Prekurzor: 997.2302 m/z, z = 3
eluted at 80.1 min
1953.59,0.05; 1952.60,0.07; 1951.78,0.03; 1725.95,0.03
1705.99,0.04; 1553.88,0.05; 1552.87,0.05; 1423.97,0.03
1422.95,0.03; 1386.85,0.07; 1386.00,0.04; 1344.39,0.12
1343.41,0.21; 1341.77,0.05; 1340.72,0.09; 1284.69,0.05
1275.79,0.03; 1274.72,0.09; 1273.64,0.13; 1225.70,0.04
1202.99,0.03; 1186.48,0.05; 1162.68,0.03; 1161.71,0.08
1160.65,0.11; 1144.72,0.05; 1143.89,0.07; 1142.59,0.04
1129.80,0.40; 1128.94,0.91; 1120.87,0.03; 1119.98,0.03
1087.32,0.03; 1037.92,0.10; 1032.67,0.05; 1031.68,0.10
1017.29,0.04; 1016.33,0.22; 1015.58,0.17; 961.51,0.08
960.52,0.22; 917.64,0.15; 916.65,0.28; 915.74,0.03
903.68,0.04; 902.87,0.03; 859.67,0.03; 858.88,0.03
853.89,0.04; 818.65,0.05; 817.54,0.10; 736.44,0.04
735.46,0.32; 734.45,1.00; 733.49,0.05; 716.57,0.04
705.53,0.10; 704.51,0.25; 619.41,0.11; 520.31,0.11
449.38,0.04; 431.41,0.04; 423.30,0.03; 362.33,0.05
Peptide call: [iTRAQ8plex]-GSAVDPEPQVK[iTRAQ8plex]LEDVLPLAFTR (99%)
Modifications: an iTRAQ 8-plex tag on the N-terminus and an iTRAQ 8-plex tag on K11
Elemental formula: C121[13C]14H221N33[15N]2O40
Bonds covered: 14 of 21
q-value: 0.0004
Source protein: Heterochromatin protein 1-binding protein 3 (Hp1bp3, Q6P747)
Observed mass: 2988.669 Da
Residues the ladder does not order: P6-E7, P8-V10, P17-A19, F20-R22
Fragment ions: 362.33 is b1+, 423.30 is y3+, 449.38 is b2+, 520.31 is b3+, 619.41 is b4+, 704.51 is y6+, 705.53 is y6+ iso1, 734.45 is b5+, 735.46 is b5+ iso1, 817.54 is y7+, 818.65 is y7+ iso1, 858.88 is b11++, 915.74 is b12++, 916.65 is y8+, 917.64 is y8+ iso1, 960.52 is b7+, 961.51 is b7+ iso1, 1015.58 is y15++, 1031.68 is y9+, 1032.67 is y9+ iso1, 1037.92 is b14++, 1087.32 is b15++, 1128.94 is y17++, 1142.59 is y10-H2O+, 1143.89 is b16++, 1160.65 is y10+, 1161.71 is y10+ iso1, 1186.48 is y18++, 1273.64 is y11+, 1274.72 is y11+ iso1, 1284.69 is b10+, 1705.99 is y12+

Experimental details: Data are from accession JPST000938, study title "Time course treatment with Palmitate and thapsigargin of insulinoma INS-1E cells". The sample material stems from Rattus rattus. Experimental condition: material: INS-1E insulinoma cells; strain: INS-1E. Cleaved with trypsin. MS/MS on LTQ Orbitrap Velos, fragmentation by CID. Fragment masses are of low resolution, good to about 0.5 m/z.